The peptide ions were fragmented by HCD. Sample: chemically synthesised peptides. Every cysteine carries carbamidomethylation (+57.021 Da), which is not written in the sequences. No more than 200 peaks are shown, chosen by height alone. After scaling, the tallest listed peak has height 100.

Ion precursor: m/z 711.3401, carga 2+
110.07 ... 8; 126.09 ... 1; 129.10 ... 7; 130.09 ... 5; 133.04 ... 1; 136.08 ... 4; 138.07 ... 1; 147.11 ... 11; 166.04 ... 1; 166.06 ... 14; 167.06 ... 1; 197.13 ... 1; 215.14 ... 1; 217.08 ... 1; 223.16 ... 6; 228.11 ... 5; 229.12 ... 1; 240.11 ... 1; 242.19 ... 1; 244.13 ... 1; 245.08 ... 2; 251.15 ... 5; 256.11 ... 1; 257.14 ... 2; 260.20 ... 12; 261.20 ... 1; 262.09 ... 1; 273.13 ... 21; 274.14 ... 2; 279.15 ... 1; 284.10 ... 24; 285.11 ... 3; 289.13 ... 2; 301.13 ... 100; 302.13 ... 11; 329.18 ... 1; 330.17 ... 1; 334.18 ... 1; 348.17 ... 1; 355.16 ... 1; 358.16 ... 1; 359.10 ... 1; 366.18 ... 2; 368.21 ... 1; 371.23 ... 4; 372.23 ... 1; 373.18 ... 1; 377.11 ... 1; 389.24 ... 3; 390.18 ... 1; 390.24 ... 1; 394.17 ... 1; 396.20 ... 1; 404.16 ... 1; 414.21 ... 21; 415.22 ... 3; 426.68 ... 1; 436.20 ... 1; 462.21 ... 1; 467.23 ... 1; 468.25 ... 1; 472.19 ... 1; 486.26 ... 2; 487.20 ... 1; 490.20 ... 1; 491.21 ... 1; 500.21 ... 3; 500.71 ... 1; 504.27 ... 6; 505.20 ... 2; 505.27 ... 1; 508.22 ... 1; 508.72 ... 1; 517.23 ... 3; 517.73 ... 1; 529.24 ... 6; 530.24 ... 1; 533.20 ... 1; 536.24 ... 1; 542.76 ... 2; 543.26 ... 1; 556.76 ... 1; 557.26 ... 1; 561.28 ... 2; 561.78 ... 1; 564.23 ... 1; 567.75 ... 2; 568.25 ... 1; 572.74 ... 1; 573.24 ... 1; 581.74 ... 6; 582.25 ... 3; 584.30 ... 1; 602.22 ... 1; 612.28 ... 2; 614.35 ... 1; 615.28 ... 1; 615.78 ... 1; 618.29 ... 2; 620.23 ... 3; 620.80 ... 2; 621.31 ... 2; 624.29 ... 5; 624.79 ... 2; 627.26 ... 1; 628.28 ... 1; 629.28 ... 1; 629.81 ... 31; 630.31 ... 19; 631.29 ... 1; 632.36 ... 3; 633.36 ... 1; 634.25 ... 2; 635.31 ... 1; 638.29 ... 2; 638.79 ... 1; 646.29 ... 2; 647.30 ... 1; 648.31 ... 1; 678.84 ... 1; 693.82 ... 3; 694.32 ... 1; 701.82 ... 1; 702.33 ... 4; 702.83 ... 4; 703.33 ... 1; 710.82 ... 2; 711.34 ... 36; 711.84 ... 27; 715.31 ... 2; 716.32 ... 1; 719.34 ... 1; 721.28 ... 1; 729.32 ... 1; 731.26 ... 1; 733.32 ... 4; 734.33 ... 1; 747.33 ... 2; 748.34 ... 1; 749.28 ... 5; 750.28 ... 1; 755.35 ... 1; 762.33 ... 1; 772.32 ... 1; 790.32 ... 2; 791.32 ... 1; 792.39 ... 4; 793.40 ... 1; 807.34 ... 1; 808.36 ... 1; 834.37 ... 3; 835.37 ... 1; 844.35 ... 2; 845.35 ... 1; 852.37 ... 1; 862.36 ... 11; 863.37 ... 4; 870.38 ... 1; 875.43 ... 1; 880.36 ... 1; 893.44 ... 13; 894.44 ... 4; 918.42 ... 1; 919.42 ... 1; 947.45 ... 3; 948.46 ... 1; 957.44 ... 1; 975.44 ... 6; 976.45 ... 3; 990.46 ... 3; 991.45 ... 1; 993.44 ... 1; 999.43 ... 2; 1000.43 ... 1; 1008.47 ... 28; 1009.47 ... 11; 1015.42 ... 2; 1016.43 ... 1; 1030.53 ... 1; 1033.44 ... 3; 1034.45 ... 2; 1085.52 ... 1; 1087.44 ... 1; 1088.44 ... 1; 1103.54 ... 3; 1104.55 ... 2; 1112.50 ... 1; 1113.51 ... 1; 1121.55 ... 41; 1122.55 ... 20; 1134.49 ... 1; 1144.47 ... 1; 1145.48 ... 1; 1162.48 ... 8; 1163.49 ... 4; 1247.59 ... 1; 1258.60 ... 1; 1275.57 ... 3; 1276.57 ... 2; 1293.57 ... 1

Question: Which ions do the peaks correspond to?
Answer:
y1+ 147.11
y2+ 260.20
y3+ 389.24
y4+ 504.27
y5+ 632.36
y6+ 792.39
y7+ 893.44
y8+ 1008.47
y9+ 1121.55
y9++ 561.28
y10+ 1258.60
y10++ 629.81
b2+ 301.13
b3+ 414.21
b4+ 529.24
b6+ 790.32
b7+ 918.42
b8+ 1033.44
b8++ 517.23
b9+ 1162.48
b9++ 581.74
b10+ 1275.57
b10++ 638.29
y1-H2O+ 129.10
y1-NH3+ 130.09
y2-H2O+ 242.19
y3-H2O+ 371.23
y4-H2O+ 486.26
y5-H2O+ 614.35
y7-H2O+ 875.43
y8-H2O+ 990.46
y9-H2O+ 1103.54
y10-H2O++ 620.80
b3-H2O+ 396.20
b5-H2O+ 612.28
b8-H2O+ 1015.42
b8-H2O++ 508.22
b9-H2O+ 1144.47
b9-H2O++ 572.74
b10-H2O++ 629.28
a2+ 273.13
a6+ 762.33
a9+ 1134.49
p-H2O++ 702.33
p-NH3++ 702.83
p++ 711.34
internal DT 217.08
internal HI-CO 223.16
internal ID 229.12
internal KD 244.13
internal DE 245.08
internal HI 251.15
internal TC 262.09
internal CK 289.13
internal IDT 330.17
internal DEI 358.16
internal DTC-H2O 359.10
internal HID 366.18
internal DTC 377.11
internal TCK 390.18
internal CKD 404.16
internal HIDT 467.23
internal IDTC 490.20
internal CKDE 533.20
immonium H 110.07
immonium C(cam) 133.04
immonium Y 136.08
y2+ isotope 261.20
a2+ isotope 274.14
b2+ isotope 302.13
y3-H2O+ isotope 372.23
y3+ isotope 390.24
b3+ isotope 415.22
y4+ isotope 505.27
b8-H2O++ isotope 508.72
b8++ isotope 517.73
b4+ isotope 530.24
y9++ isotope 561.78
b9-H2O++ isotope 573.24
b9++ isotope 582.25
y10++ isotope 630.31
y5+ isotope 633.36
b10++ isotope 638.79
p-NH3++ isotope 703.33
p++ isotope 711.84
b6+ isotope 791.32
y6+ isotope 793.40
y7+ isotope 894.44
b7+ isotope 919.42
y8+ isotope 1009.47
b8-H2O+ isotope 1016.43
b8+ isotope 1034.45
y9+ isotope 1122.55
b9-H2O+ isotope 1145.48
b9+ isotope 1163.49
b10+ isotope 1276.57

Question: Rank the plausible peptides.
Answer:
- YHIDTCKDEIK: very high